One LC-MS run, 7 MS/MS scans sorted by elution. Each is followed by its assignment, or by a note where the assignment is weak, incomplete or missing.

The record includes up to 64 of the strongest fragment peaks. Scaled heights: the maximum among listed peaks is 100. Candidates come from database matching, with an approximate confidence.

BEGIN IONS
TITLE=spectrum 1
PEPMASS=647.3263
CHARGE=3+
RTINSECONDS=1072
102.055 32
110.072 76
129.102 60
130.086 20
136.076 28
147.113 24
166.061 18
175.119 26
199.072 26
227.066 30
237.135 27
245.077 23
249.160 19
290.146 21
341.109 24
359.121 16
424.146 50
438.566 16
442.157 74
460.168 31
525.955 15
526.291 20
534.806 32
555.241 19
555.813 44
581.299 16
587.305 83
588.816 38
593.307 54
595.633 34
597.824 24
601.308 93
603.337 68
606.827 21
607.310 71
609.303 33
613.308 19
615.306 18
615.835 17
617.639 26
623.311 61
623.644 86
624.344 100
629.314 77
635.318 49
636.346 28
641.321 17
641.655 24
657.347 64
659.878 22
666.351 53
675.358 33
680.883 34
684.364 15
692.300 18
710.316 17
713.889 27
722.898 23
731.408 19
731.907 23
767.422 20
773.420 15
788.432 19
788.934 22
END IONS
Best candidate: EDNTIHWTRPQK[+162.0528]PR
Certainty: 30%
Lower-ranked matches: another sequence or form [70%]
Measured neutral mass: 1938.957 Da
Ions assigned:
| m/z | ion |
|---|---|
| 110.072 | immonium H |
| 442.157 | b4-H2O |
| 675.358 | y9-H2O^2 |
| 102.055 | a1 |
| 460.168 | b4 |
| 227.066 | b2-H2O |
| 175.119 | y1 |
| 341.109 | b3-H2O |
| 641.655 | precursor-NH3^3 |
| 245.077 | b2 |
| 731.907 | y10-H2O^2 |
| 606.827 | y8-H2O^2 |
| 555.241 | b5-H2O |
| 692.300 | b6-H2O |
| 615.835 | y8^2 |
| 641.321 | precursor-H2O^3 |
| 710.316 | b6 |
| 359.121 | b3 |
| 581.299 | int(HWTR) |
| 684.364 | y9^2 |

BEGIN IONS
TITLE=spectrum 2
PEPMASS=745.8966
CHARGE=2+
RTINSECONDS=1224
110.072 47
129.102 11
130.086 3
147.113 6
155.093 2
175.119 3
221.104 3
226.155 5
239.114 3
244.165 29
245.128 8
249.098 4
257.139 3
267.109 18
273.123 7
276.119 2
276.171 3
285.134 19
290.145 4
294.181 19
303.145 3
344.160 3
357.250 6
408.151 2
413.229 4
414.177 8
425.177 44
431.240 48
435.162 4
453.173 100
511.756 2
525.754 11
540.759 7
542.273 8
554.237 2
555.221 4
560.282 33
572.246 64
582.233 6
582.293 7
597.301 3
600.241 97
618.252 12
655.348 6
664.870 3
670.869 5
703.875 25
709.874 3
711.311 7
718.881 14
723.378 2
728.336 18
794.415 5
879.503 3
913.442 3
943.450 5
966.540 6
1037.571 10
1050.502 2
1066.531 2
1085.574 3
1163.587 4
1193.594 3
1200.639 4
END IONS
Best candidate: K[+162.0528]YASSANLHLPK
Certainty: 40%
Lower-ranked matches: another sequence or form [60%]
Measured neutral mass: 1489.779 Da
Ions assigned:
| m/z | ion |
|---|---|
| 110.072 | immonium H |
| 244.165 | y2 |
| 129.102 | y1-H2O |
| 1037.571 | y10 |
| 147.113 | y1 |
| 357.250 | y3 |
| 966.540 | y9 |
| 226.155 | y2-H2O |
| 1200.639 | y11 |
| 879.503 | y8 |
| 130.086 | y1-NH3 |

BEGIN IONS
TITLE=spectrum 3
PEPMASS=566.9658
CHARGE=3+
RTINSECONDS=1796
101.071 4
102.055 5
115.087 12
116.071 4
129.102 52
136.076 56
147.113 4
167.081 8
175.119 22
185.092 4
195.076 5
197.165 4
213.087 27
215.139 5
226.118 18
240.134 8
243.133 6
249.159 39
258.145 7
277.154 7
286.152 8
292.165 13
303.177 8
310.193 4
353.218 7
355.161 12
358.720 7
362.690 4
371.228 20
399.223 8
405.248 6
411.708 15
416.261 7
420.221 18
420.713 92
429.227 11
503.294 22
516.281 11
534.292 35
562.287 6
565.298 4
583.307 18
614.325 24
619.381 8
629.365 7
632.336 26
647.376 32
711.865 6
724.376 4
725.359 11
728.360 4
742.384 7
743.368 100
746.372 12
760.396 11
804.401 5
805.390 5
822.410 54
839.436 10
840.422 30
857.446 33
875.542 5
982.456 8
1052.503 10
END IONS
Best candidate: none found
Measured neutral mass: 1697.876 Da

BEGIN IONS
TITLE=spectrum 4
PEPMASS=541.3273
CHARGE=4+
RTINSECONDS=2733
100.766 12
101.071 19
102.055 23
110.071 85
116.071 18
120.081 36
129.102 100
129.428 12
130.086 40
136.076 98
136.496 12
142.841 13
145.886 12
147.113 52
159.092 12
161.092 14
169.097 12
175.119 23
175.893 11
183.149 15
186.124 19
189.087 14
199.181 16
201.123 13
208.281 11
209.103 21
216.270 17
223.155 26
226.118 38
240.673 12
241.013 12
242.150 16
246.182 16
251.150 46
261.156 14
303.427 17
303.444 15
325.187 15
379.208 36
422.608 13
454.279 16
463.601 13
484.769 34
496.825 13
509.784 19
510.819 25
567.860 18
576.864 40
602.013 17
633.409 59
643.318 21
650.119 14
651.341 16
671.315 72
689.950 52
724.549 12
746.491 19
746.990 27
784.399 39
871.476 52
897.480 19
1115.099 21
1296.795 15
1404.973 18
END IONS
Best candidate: HLGAYELLLK[+57.0215]VRPQQLVK
Certainty: 65%
Lower-ranked matches: another sequence or form [35%]
Measured neutral mass: 2161.280 Da
Ions assigned:
| m/z | ion |
|---|---|
| 129.102 | y1-H2O |
| 136.076 | immonium Y |
| 110.071 | immonium H |
| 671.315 | b6 |
| 633.409 | y10^2 |
| 689.950 | y11^2 |
| 147.113 | y1 |
| 251.150 | b2 |
| 130.086 | y1-NH3 |
| 576.864 | y9^2 |
| 784.399 | b7 |
| 226.118 | int(PQ) |
| 379.208 | b4 |
| 746.990 | y12^2 isotope |
| 223.155 | a2 |
| 102.055 | immonium E |
| 643.318 | a6 |
| 746.491 | y12^2 |
| 897.480 | b8 |
| 101.071 | immonium Q |
| 602.013 | b15^3 |
| 242.150 | int(QL) |
| 246.182 | y2 |
| 422.608 | y10^3 |

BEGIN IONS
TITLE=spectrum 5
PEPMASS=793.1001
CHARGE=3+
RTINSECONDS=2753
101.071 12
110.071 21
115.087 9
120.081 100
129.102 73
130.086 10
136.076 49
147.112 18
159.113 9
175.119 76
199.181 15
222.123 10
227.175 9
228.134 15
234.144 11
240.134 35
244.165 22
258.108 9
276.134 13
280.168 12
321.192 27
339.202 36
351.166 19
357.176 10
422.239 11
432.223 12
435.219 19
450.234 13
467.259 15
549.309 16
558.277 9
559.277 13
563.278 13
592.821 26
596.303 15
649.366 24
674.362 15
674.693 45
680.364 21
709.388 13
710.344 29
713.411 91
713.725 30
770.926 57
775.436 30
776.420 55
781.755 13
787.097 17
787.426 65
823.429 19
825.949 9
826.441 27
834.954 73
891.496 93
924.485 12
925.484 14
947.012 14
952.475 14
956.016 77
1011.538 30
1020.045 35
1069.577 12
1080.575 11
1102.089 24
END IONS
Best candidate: no confident match
Measured neutral mass: 2376.278 Da

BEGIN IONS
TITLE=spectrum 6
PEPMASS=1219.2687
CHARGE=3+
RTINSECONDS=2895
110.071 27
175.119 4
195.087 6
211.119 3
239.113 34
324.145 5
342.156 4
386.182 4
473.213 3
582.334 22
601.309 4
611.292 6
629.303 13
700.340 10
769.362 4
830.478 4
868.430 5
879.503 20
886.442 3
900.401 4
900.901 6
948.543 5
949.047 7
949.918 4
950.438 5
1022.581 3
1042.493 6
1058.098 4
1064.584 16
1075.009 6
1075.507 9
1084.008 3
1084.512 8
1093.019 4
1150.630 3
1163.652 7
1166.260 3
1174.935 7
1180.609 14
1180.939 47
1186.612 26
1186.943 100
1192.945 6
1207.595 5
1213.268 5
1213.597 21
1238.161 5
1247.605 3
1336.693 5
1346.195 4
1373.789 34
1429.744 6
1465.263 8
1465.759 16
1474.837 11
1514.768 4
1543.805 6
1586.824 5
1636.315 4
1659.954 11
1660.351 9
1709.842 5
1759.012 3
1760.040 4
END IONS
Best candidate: HTFSGVASVES[+79.9663]SSGEAFHVGKTPIVGQPSIPGGPVR
Certainty: 55%
Lower-ranked matches: HTFSGVASVESSS[+79.9663]GEAFHVGKTPIVGQPSIPGGPVR [20%]; HTFSGVASVESS[+79.9663]SGEAFHVGKTPIVGQPSIPGGPVR [15%]
Taxon: Bos taurus
Measured neutral mass: 3654.784 Da
Ions assigned (best match):
| m/z | ion |
|---|---|
| 1186.943 | precursor-H3PO4^3 isotope |
| 1373.789 | y14 |
| 239.113 | b2 |
| 110.071 | immonium H |
| 1186.612 | precursor-H3PO4^3 |
| 582.334 | y6 |
| 1213.597 | precursor-NH3^3 |
| 879.503 | y9 |
| 1064.584 | y11 |
| 1465.759 | y30-H3PO4^2 isotope |
| 629.303 | b6 |
| 1474.837 | y15 |
| 1659.954 | y17 |
| 700.340 | b7 |
| 1660.351 | y34-H3PO4^2 |
| 1465.263 | y30-H3PO4^2 |
| 1084.512 | b11-H3PO4 |
| 1163.652 | y12 |
| 949.047 | y19^2 isotope |
| 611.292 | b6-H2O |
| 1042.493 | b21-H3PO4^2 |
| 900.901 | b18-H3PO4^2 isotope |
| 1429.744 | y29-H3PO4^2 |
| 1586.824 | y33-H3PO4^2 |
| 948.543 | y19^2 |
| 868.430 | b9-H2O |
| 1213.268 | precursor-H2O^3 |
| 1336.693 | y27-H3PO4^2 |
| 900.401 | b18-H3PO4^2 |
| 830.478 | y17^2 |
| 601.309 | a6 |
| 769.362 | b8-H2O |
| 386.182 | b3 |
| 1093.019 | b22-H3PO4^2 |
| 175.119 | y1 |
| 211.119 | a2 |
| 1759.012 | y18 |
| 1150.630 | y23^2 |
| 473.213 | b4 |
| 886.442 | b9 |

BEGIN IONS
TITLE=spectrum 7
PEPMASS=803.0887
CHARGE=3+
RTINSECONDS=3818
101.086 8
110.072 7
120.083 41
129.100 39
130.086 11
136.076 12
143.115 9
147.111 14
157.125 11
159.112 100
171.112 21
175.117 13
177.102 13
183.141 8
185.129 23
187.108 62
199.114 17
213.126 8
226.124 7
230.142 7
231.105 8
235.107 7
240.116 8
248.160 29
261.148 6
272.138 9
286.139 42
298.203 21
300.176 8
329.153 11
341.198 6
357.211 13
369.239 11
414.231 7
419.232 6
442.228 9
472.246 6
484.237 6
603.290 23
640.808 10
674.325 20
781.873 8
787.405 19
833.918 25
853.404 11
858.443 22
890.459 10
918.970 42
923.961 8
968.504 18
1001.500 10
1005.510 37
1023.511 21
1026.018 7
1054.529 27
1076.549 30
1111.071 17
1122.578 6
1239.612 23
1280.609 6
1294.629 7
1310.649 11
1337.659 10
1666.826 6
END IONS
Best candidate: SVLGDVGITEVFSDRADLS[+27.9949]GITK
Certainty: 20%
Lower-ranked matches: SVLGDVGITEVFS[+27.9949]DRADLSGITK [20%]; another sequence or form [60%]
Measured neutral mass: 2406.244 Da
Ions assigned (best match):
| m/z | ion |
|---|---|
| 159.112 | a2 |
| 187.108 | b2 |
| 918.970 | y17^2 |
| 286.139 | int(LGD) |
| 120.083 | immonium F |
| 248.160 | y2 |
| 1054.529 | y20^2 |
| 833.918 | y15^2 |
| 171.112 | int(LG) |
| 968.504 | y18^2 |
| 1111.071 | y21^2 |
| 147.111 | y1 |
| 357.211 | b4 |
| 130.086 | y1-NH3 |
| 890.459 | y16^2 |
| 1337.659 | y12 |
| 272.138 | int(DR) |
| 235.107 | int(FS) |
| 1026.018 | y19^2 |
| 1666.826 | y15 |

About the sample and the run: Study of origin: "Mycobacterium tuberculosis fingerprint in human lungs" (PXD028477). Species listed for the study: Homo sapiens and Mycobacterium tuberculosis H37Rv. Sample details: material: exhaled breath condensate; extract: total protein, trypsin digest. The enzyme used for digestion was trypsin. MS/MS acquired on Q Exactive HF-X.